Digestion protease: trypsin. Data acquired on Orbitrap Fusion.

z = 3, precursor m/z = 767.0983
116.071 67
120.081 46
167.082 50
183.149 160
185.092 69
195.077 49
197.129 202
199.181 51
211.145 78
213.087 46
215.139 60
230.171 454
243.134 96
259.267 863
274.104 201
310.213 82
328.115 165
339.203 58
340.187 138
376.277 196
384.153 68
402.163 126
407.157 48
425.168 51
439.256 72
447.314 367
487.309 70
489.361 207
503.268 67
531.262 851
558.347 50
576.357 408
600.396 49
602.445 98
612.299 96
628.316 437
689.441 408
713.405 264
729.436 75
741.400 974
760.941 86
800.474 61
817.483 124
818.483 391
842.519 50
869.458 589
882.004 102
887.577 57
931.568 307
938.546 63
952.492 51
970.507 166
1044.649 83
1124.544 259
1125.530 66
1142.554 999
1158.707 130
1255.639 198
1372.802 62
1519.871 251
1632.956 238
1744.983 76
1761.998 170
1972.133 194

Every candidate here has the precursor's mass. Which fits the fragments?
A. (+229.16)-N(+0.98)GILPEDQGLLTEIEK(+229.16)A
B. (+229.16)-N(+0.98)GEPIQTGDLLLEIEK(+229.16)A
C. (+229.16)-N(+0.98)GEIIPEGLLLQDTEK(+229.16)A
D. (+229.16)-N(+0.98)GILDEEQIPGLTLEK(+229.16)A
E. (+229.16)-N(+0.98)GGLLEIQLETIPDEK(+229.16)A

B.

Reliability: 98%
Annotated peaks:
* 447.31 = y2
* 576.36 = y3
* 689.44 = y4
* 818.48 = y5
* 931.57 = y6
* 1044.65 = y7
* 531.26 = b3
* 628.32 = b4
* 741.40 = b5
* 869.46 = b6
* 970.51 = b7
* 1142.55 = b9
* 1255.64 = b10
* 558.35 = y3-18
* 800.47 = y5-18
* 952.49 = b7-18
* 1124.54 = b9-18
* 1125.53 = b9-17
* 503.27 = a3
* 713.41 = a5
* 183.15 = int(PI-28)
* 211.15 = int(PI)
* 215.14 = int(LE-28)
* 243.13 = int(LE)
* 274.10 = int(TGD)
* 339.20 = int(PIQ)
* 340.19 = int(EPI)
* 402.16 = int(QTGD)
* 487.31 = int(EK(+229.16))
* 600.40 = int(IEK(+229.16))
* 612.30 = int(PIQTGD)
* 729.44 = int(EIEK(+229.16))
* 230.17 = cleaved tag